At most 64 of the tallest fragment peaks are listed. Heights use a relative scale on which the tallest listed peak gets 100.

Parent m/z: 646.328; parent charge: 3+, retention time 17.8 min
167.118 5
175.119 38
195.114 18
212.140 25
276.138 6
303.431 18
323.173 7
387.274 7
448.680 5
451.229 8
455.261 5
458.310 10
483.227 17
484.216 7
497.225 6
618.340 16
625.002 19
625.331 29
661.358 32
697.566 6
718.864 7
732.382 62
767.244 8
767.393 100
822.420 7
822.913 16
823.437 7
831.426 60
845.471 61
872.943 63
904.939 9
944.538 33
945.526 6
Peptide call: KM(+15.99)QPDQQVVINC(+57.02)AIVR plus a sodium ion in place of a proton (+21.982 Da), site not determined, strong, 90%
Taxon: Homo sapiens; Precursor neutral mass: 1935.962 Da
Peak annotations: 175.119 is y1, 387.274 is y3, 458.310 is y4, 618.340 is y5, 732.382 is y6, 845.471 is y7, 944.538 is y8, 718.864 is y12^2, 767.393 is y13^2, 831.426 is y14^2, 904.939 is y15^2, 276.138 is b2, 497.225 is b8^2, 822.420 is y14-H2O^2, 822.913 is y14-NH3^2, 872.943 is y15-CH4SO^2, 212.140 is b2-CH4SO, 484.216 is b4-NH3, 455.261 is int(QQVV)

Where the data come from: Sample organism: Homo sapiens. enzyme=trypsin. The spectra come from Q Exactive HF, and fragmentation was by HCD.